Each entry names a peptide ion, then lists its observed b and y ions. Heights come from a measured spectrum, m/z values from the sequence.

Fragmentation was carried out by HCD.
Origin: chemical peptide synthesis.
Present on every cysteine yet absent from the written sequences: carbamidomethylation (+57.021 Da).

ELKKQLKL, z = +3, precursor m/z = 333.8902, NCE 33
132.102/63 y1
187.144/1 y3++
260.197/100 y2
315.221/6 y5++
371.229/29 b3
373.281/22 y3
379.268/24 y6++
434.784/56 b7++
501.340/8 y4
629.434/20 y5
740.466/5 b6
757.529/6 y6

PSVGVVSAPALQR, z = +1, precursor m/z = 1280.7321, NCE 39
175.119/71 y1
185.092/33 b2
284.160/24 b3
303.178/9 y2
341.182/100 b4
416.262/9 y3
440.250/76 b5
539.319/26 b6
584.352/54 y5
626.351/11 b7
655.389/25 y6
697.388/7 b8
742.421/19 y7
841.489/9 y8

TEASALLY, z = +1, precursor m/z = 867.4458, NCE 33
182.081/12 y1
231.098/93 b2
295.165/28 y2
302.135/100 b3
389.167/37 b4
460.204/88 b5
573.288/82 b6
686.372/11 b7

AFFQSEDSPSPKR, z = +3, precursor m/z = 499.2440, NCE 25
175.119/2 y1
219.113/24 b2
292.679/3 y5++
336.195/9 y6++
366.181/4 b3
393.709/4 y7++
400.267/3 y3
458.230/5 y8++
487.299/1 y4
501.746/53 y9++
565.775/31 y10++
584.352/10 y5
639.310/100 y11++
671.383/7 y6
712.844/5 y12++
786.410/6 y7
915.453/2 y8
1002.485/15 y9